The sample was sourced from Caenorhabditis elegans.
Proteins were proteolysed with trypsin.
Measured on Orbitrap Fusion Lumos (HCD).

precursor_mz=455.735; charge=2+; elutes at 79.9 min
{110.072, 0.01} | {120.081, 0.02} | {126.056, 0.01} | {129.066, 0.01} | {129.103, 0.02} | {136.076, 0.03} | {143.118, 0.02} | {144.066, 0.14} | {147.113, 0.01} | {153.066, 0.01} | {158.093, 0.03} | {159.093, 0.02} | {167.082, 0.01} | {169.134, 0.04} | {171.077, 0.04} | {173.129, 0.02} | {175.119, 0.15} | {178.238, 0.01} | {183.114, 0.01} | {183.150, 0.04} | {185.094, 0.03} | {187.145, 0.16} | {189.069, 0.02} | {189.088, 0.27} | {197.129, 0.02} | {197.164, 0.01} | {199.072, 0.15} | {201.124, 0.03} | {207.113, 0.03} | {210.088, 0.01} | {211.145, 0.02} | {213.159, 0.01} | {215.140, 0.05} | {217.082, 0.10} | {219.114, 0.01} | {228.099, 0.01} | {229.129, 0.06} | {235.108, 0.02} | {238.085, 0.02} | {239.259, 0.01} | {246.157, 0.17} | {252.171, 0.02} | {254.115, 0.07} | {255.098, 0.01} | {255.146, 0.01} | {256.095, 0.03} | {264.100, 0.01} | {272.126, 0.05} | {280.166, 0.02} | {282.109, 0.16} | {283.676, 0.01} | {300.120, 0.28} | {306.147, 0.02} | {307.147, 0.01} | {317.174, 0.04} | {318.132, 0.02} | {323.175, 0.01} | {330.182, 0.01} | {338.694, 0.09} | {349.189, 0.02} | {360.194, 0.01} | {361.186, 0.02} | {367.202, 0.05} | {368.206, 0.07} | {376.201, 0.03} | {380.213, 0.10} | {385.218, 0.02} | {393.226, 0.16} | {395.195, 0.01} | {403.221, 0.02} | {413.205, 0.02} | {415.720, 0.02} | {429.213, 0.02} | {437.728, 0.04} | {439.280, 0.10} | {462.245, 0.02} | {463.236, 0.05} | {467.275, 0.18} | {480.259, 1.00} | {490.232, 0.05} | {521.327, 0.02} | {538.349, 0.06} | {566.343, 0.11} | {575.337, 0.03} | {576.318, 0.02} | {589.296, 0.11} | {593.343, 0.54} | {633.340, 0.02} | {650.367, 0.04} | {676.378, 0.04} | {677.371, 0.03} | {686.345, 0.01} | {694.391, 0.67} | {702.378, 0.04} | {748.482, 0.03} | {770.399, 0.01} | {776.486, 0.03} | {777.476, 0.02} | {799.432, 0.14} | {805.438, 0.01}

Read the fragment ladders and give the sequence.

The precursor appears at m/z 455.735 with charge 2+; its neutral mass is 909.455 Da.

The y series goes from the C-terminus, and its starting value is water plus a proton (19.018):
y1 175.119: +156.101 = R
y2 246.157: +71.038 = A
y3 393.226: +147.069 = F
y4 480.259: +87.033 = S
y5 593.343: +113.084 = L/I
y6 694.391: +101.048 = T
The whole peptide (MH+) lies 216.07 above the last y ion, matching a mass that would fit D + T, or E + S

Beginning at a proton (1.007), read the b ions from the N-terminus:
b2 217.082: +216.075 = a mass that would fit D + T, or E + S
b3 318.132: +101.050 = T

Partial sequence: (216.075 Da)TLSFAR. Mass does not tell L from I, so L stands for either.

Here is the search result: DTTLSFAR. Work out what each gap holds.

216.075 Da is DT, whose residues add up to 216.075.
The peptide's calculated mass is 909.456 Da.

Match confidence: near certain, 99%
Fragment assignments:
| m/z | ion |
|---|---|
| 175.119 | y1 |
| 246.157 | y2 |
| 393.226 | y3 |
| 480.259 | y4 |
| 593.343 | y5 |
| 694.391 | y6 |
| 217.082 | b2 |
| 318.132 | b3 |
| 158.093 | y1-NH3 |
| 229.129 | y2-NH3 |
| 376.201 | y3-NH3 |
| 462.245 | y4-H2O |
| 463.236 | y4-NH3 |
| 575.337 | y5-H2O |
| 576.318 | y5-NH3 |
| 676.378 | y6-H2O |
| 677.371 | y6-NH3 |
| 338.694 | y6-H2O²⁺ |
| 199.072 | b2-H2O |
| 300.120 | b3-H2O |
| 413.205 | b4-H2O |
| 189.088 | a2 |
| 173.129 | internal-LS-CO |
| 183.114 | internal-LS-H2O |
| 187.145 | internal-TL-CO |
| 197.129 | internal-TL-H2O |
| 201.124 | internal-LS |
| 207.113 | internal-SF-CO |
| 215.140 | internal-TL |
| 219.114 | internal-FA |
| 235.108 | internal-SF |
| 306.147 | internal-SFA |
| 403.221 | internal-TTLS |
| 120.081 | imm. F |